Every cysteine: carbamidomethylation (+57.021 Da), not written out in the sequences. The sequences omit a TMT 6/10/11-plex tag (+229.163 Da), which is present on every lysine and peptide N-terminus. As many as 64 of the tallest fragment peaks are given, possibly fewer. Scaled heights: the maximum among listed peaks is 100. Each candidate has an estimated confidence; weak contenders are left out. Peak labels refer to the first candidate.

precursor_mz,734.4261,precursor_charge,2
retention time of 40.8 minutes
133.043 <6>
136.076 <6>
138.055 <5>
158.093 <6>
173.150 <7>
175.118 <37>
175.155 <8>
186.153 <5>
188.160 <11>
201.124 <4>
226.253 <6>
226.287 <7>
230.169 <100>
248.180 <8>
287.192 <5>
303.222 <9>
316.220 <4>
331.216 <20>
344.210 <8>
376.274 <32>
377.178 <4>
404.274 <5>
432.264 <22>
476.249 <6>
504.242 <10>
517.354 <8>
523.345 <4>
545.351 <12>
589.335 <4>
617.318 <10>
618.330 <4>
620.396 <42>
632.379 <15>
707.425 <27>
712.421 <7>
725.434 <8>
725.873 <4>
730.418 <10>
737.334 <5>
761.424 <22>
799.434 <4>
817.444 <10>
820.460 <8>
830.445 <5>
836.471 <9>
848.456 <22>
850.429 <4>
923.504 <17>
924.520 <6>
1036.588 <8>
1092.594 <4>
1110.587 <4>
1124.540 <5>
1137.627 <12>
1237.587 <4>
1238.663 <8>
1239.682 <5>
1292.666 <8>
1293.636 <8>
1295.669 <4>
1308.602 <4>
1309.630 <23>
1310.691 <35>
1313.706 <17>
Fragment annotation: 201.124 is int LS, 230.169 is cleaved tag, 303.222 is a1+, 331.216 is b1+, 376.274 is y1+, 404.274 is a2+, 432.264 is b2+, 517.354 is a3+, 523.345 is y2+, 545.351 is b3+, 620.396 is y3+, 632.379 is b4+, 707.425 is y4+, 761.424 is b5+, 820.460 is a6+, 830.445 is b6-H2O+, 836.471 is y5+, 848.456 is b6+, 923.504 is y6+, 1036.588 is y7+, 1137.627 is y8+
Proposed peptide: TTLSESPFK
Conf.: 99%
Modified residues: only the fixed ones; Chemical formula: C61[13C]8H112N12[15N]2O20; Matched intensity: 53%; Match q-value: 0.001; From protein: Inorganic pyrophosphatase (PPA1, Q15181); Organism: Homo sapiens; Observed mass: 1466.838 Da; Termini: one end was not made by the enzyme

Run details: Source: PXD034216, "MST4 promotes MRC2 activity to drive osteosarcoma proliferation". The sample derives from Homo sapiens. Proteolytic enzyme: trypsin. Mass spectrometer Orbitrap Fusion, fragmentation HCD.